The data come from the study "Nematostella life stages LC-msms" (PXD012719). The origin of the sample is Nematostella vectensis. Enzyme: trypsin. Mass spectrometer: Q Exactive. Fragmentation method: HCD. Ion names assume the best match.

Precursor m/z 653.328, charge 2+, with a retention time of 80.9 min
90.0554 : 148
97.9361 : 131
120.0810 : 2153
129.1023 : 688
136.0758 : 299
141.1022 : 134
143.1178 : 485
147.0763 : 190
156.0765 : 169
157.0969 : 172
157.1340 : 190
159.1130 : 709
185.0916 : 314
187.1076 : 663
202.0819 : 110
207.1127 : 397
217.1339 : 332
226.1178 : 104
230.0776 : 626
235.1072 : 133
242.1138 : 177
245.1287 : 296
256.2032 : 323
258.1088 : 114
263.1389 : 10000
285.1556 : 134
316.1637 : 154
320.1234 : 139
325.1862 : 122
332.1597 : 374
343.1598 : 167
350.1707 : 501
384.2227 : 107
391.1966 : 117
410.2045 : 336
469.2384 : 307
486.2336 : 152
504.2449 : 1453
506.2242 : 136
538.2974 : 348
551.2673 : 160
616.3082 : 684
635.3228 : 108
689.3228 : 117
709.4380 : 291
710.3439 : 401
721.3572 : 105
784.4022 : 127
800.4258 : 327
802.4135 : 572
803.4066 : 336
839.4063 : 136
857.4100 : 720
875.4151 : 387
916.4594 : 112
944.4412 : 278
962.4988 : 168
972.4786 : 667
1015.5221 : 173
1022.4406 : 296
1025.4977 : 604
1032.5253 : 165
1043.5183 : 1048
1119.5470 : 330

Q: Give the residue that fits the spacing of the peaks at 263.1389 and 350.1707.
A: Taking the difference yields 87.0318, in agreement with serine (S), residue mass 87.0320.

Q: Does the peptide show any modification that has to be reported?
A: No reportable modification.

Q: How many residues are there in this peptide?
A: It contains 13 residues.

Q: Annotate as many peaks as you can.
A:
263.1389 → y2+ +PF
350.1707 → y3+ +S
504.2449 → y5+ +PG
800.4258 → y8+ +KPA
972.4786 → y10+ +GD
1119.5470 → y11+ +F
187.1076 → b2+ +VS
391.1966 → b4+ +FG
506.2242 → b5+ +D
802.4135 → b8+ +KPA
1043.5183 → b11+ +PGS
245.1287 → y2-H2O+
332.1597 → y3-H2O+
486.2336 → y5-H2O+
551.2673 → y11-H2O++
316.1637 → b3-H2O+
616.3082 → b6-H2O+
784.4022 → b8-H2O+
1025.4977 → b11-H2O+
159.1130 → a2+
1015.5221 → a11+
157.0969 → int(SP-CO)
185.0916 → int(SP)
207.1127 → int(SF-CO)
226.1178 → int(APG)
235.1072 → int(SF)
242.1138 → int(PGS)
320.1234 → int(FGD)
410.2045 → int(PAPGS)
120.0810 → imm(F)

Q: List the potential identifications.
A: VSFGDKPAPGSPF (prob. 99%)

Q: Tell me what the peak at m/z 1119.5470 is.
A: The signal at m/z 1119.5470 corresponds to y11+, namely the last 11 residues (FGDKPAPGSPF), charge 1+.

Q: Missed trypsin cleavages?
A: None.

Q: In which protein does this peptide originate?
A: Calponin-homology (CH) domain-containing protein (NEMVEDRAFT_v1g239614, A7RNL3), residues 1461 to 1473.